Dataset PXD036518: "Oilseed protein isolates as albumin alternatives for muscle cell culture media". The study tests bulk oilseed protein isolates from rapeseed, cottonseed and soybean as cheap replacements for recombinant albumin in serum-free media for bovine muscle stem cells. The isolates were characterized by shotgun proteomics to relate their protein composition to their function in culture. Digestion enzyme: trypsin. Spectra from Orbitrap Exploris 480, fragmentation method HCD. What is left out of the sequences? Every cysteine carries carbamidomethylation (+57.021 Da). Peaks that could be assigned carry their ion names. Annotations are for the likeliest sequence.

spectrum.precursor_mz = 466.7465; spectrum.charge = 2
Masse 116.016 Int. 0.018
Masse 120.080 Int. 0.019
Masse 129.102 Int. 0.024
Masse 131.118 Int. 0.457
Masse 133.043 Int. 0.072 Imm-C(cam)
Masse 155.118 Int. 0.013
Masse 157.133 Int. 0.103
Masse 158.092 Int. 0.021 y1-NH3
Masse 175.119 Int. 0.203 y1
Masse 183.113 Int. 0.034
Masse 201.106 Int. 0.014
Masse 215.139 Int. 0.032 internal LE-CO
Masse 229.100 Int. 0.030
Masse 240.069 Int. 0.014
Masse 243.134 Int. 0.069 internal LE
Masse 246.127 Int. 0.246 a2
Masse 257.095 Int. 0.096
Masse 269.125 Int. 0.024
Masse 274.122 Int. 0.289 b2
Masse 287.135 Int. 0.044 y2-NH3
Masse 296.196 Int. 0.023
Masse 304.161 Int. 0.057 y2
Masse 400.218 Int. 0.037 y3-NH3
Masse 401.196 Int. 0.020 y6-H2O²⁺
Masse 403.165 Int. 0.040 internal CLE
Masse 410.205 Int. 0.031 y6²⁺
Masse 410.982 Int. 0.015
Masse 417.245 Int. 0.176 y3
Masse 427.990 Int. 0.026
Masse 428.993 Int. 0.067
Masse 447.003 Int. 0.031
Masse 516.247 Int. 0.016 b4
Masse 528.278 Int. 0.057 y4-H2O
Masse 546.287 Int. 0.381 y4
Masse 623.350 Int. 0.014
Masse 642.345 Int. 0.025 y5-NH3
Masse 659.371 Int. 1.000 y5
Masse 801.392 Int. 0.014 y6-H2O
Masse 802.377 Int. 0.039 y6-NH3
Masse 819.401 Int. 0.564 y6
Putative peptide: LCLELER [uncertain, 50%]; LCLEIER [uncertain, 50%]
Mass alone cannot separate the I and L versions.
Measured neutral mass: 931.478 Da